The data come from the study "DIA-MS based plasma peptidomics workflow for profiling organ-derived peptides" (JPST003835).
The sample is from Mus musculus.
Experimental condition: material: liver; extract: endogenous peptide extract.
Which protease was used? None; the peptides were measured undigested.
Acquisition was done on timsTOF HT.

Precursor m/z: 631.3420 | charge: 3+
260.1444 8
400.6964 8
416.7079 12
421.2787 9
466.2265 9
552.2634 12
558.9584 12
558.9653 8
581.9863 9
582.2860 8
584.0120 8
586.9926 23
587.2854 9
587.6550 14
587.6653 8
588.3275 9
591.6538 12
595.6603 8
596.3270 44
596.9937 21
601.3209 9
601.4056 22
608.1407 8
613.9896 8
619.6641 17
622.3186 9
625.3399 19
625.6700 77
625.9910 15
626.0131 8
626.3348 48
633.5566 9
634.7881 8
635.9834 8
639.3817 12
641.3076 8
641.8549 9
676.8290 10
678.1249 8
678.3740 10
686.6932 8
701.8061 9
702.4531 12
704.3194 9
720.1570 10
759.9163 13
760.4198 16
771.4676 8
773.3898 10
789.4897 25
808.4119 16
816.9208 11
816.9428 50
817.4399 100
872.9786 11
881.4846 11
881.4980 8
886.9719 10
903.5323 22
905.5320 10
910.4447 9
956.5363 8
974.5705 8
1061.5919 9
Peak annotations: {"y5": 601.4056, "y6 +T": 702.4531, "y7 +S": 789.4897, "y8 +N": 903.5323, "y9 +A": 974.5705, "y10 +S": 1061.5919, "y14++": 759.9163, "y15++ +N": 816.9428, "y16+++ +K": 587.6653, "b2 +MK": 260.1444, "b10++": 552.2634, "y7-H2O": 771.4676, "precursor-H2O+++": 625.3399, "precursor-NH3+++": 625.6700, "y14++ M+1": 760.4198}
Potential peptides:
- MKNNQSKSANSTLRLLS | very high, 99%
PTMs: none; Theoretical neutral mass: 1890.9945 Da; Species: Mus musculus; Precursor neutral mass: 1891.004 Da; Stretches of unproven order: N4-K7, L13-S17